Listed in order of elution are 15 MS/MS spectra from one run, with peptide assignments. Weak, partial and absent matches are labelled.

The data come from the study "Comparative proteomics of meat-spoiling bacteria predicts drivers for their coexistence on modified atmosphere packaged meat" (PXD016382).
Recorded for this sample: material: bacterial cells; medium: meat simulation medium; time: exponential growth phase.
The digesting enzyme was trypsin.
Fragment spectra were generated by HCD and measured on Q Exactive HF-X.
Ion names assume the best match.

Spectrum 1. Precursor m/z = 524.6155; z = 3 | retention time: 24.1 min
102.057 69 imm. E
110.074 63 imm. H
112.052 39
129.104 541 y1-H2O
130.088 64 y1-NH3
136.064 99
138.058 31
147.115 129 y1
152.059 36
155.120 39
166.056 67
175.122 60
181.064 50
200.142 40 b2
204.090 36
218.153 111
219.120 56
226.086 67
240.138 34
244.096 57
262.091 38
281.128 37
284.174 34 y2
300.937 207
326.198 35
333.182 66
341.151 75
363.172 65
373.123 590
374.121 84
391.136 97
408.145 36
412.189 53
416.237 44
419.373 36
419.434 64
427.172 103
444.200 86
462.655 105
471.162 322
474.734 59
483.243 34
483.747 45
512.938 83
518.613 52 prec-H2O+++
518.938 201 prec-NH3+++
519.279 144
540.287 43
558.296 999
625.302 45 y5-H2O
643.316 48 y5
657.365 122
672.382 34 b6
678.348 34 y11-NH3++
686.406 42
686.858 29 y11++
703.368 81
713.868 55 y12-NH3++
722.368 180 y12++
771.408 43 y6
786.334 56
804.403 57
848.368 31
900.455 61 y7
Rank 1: KAEIMVEKEETHK (0.98)
Further peaks fit a co-eluting peptide: ENM[Oxidation]VPQDAK/2 at m/z 524.25, with y2 at 218.153; b2 at 244.096; y3 at 333.182; b3 at 391.136; y5 at 558.296; y6 at 657.365; y7 at 804.403

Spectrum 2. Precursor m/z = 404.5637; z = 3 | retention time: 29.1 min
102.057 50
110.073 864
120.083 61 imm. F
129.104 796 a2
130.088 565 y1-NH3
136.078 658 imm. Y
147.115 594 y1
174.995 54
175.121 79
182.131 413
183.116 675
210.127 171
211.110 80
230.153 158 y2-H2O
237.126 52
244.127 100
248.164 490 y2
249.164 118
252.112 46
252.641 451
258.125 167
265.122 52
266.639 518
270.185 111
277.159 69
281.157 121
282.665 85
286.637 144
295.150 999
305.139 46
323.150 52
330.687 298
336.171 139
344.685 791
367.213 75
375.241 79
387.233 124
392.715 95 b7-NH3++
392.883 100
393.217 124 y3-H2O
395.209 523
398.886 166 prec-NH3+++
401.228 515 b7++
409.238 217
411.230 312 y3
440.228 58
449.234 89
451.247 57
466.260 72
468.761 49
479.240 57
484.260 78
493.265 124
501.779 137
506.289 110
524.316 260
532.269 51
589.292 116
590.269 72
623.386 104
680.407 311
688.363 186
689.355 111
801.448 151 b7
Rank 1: GVNNFIRYTK (0.35); or GVNNFRIYTK (0.10)

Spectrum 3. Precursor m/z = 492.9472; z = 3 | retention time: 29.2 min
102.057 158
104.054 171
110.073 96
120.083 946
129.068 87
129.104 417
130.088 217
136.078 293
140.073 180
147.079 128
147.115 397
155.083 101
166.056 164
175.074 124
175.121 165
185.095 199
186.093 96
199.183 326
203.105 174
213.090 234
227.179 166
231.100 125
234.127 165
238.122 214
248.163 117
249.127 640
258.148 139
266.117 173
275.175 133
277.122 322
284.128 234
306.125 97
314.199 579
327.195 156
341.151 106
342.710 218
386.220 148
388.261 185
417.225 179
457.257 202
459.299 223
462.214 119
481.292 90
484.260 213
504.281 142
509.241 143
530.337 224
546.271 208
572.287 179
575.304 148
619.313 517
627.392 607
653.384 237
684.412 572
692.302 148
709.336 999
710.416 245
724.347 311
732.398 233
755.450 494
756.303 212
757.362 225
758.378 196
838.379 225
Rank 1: no confident match

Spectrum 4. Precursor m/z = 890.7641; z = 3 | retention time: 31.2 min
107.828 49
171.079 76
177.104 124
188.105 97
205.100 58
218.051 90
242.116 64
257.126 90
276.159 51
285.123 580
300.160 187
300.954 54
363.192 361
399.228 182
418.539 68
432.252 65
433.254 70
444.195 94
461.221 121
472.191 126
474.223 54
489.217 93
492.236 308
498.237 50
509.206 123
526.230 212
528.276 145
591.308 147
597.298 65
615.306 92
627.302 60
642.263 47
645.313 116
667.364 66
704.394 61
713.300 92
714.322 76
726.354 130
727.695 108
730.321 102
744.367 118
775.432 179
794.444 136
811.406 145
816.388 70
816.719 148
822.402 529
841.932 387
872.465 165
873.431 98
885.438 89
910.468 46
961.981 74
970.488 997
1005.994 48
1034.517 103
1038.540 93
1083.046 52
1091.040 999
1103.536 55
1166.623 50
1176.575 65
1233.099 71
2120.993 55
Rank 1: unidentified

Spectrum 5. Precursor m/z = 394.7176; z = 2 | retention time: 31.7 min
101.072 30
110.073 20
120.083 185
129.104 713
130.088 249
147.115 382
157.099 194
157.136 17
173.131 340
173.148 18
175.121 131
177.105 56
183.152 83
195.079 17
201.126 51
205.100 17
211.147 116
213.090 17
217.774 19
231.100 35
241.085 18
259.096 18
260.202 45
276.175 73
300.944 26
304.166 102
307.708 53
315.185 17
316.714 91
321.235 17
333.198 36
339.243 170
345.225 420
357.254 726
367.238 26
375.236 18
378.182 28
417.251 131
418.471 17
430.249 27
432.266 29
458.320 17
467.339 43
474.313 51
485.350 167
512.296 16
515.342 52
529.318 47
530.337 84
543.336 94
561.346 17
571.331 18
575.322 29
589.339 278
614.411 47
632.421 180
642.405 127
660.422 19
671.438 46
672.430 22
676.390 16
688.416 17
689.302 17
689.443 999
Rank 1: none found

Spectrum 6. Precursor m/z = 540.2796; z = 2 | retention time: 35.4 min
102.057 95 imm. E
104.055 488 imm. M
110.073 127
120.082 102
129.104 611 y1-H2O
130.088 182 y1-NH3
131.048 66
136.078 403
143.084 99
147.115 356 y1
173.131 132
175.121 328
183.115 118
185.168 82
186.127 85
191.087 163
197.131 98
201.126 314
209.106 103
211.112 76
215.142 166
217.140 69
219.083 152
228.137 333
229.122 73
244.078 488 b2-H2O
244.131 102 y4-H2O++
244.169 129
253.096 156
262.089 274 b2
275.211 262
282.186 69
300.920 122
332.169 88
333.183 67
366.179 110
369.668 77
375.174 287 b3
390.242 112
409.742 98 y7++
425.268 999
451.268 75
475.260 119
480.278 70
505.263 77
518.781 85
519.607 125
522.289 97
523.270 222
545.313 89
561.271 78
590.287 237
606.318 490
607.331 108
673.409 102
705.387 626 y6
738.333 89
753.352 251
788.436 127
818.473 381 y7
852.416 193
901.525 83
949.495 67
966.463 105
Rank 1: M[Oxidation]NLLSTQEK (0.40)
Further peaks fit a co-eluting peptide: M[Oxidation]ESNEIIDKEQLR/3 at m/z 540.94, with y1 at 175.121; y4 at 545.313; y5 at 673.409; y6 at 788.436; y7 at 901.525

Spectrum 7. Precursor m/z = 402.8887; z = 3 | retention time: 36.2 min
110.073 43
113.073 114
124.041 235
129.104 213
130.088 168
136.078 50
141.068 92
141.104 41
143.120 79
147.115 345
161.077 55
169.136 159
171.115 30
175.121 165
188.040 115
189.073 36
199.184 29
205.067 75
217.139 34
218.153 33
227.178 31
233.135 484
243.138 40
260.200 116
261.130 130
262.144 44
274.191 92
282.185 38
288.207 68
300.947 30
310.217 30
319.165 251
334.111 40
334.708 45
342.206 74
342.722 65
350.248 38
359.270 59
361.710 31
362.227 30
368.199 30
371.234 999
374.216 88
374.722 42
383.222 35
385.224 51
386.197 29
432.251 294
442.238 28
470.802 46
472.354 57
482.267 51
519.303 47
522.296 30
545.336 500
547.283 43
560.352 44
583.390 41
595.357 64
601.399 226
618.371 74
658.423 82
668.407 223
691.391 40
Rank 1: unidentified

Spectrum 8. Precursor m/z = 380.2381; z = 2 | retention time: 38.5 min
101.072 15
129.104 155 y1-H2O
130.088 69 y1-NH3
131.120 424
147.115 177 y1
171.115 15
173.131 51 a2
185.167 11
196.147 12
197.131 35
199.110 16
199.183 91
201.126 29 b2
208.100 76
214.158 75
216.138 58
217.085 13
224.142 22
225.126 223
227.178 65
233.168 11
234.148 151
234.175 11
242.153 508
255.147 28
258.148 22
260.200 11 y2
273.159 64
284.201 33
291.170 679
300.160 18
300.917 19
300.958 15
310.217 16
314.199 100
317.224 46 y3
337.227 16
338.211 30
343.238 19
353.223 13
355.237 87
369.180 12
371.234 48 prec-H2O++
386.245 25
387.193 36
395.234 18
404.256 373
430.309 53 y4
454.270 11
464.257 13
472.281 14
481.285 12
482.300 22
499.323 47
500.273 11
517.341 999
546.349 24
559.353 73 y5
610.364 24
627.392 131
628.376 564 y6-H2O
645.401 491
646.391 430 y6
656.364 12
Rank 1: LSELGIK (0.90)

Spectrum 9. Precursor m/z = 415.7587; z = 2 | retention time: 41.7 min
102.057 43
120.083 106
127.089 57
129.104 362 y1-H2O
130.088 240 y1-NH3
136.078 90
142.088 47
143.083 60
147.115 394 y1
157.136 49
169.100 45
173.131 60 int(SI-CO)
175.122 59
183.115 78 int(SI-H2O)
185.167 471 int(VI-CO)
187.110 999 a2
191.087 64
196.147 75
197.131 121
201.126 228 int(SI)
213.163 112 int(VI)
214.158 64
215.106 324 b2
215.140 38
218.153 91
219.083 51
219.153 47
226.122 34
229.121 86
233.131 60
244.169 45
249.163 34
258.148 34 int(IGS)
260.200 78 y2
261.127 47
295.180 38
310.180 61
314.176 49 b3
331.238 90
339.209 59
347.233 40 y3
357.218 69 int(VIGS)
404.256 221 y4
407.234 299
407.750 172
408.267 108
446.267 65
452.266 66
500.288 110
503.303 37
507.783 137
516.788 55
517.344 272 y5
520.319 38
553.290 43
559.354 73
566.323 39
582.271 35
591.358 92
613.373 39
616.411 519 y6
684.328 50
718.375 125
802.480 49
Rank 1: DVVIGSIK (0.95)

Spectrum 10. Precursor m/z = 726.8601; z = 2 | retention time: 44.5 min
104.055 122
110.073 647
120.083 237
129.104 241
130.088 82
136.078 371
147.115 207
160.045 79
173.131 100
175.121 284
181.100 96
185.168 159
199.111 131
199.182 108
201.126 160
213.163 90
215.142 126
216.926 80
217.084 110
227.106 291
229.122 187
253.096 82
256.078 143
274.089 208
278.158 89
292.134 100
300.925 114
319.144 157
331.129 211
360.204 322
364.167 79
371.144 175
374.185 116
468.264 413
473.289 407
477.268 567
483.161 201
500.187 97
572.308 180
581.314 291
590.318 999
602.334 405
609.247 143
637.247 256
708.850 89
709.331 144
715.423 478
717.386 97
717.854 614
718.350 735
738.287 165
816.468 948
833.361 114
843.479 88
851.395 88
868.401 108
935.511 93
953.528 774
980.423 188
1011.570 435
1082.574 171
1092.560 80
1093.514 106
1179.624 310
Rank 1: no confident match

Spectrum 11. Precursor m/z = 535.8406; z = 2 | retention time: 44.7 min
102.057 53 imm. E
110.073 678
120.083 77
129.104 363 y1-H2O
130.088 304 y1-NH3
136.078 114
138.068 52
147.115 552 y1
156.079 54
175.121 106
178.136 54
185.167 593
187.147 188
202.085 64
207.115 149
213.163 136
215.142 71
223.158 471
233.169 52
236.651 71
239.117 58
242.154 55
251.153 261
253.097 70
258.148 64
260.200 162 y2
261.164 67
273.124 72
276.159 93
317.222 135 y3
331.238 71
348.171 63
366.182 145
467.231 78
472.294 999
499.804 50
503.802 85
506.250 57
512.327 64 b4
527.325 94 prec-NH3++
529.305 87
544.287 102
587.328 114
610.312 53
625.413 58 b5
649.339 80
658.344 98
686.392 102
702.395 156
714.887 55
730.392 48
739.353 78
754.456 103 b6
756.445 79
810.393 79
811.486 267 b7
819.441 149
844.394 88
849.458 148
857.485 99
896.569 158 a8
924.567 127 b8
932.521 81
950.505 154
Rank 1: RLLELEGIK (0.85)

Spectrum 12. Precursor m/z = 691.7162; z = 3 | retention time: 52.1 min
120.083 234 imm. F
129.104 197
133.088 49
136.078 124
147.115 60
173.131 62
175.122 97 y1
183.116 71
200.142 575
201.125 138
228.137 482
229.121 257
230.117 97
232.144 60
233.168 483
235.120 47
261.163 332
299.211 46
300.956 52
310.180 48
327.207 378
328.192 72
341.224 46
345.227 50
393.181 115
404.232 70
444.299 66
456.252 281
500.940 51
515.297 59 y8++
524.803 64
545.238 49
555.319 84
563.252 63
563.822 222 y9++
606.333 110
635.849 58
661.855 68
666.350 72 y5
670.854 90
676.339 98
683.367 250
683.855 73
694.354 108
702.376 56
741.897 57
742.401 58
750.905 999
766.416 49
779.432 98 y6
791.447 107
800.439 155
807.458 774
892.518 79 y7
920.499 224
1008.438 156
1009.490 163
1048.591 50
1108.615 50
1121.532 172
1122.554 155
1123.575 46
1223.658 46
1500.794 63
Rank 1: VSIFSSPTGAPHILC[Carbamidomethyl]FALR (0.80)

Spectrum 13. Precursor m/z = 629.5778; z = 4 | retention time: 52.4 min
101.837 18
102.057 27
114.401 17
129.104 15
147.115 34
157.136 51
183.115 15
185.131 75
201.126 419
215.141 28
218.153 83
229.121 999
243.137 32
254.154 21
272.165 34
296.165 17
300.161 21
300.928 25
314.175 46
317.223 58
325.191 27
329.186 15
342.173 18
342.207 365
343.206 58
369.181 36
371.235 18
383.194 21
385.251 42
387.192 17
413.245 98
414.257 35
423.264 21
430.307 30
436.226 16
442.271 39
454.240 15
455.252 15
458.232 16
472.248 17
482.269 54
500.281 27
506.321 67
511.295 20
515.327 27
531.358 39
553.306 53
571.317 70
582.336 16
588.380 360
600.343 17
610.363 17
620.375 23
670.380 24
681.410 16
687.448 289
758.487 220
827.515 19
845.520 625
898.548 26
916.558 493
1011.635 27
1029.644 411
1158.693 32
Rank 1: unidentified

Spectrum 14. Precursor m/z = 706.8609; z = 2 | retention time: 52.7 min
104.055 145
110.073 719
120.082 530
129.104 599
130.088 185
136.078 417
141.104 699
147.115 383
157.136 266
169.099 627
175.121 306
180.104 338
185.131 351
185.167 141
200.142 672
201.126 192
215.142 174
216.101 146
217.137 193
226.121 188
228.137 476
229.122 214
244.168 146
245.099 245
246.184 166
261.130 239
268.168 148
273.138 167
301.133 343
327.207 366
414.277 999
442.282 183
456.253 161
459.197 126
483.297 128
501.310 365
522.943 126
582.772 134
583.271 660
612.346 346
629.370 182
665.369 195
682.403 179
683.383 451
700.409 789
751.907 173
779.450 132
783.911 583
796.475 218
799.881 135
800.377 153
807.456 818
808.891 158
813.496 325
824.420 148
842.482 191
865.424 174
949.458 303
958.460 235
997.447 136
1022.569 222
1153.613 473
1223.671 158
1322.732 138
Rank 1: not identified

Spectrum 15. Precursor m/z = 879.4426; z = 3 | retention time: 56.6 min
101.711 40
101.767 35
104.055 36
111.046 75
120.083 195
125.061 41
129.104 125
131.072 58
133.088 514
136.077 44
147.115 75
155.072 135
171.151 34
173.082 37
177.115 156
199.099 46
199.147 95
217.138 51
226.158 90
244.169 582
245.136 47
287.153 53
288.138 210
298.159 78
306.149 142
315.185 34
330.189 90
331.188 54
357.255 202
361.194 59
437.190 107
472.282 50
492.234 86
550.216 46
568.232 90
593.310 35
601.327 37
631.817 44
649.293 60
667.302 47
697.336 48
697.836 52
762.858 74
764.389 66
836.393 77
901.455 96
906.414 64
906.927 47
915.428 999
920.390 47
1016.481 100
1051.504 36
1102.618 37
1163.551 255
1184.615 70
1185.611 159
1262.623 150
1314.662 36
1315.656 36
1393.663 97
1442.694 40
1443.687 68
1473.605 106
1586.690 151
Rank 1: no peptide assigned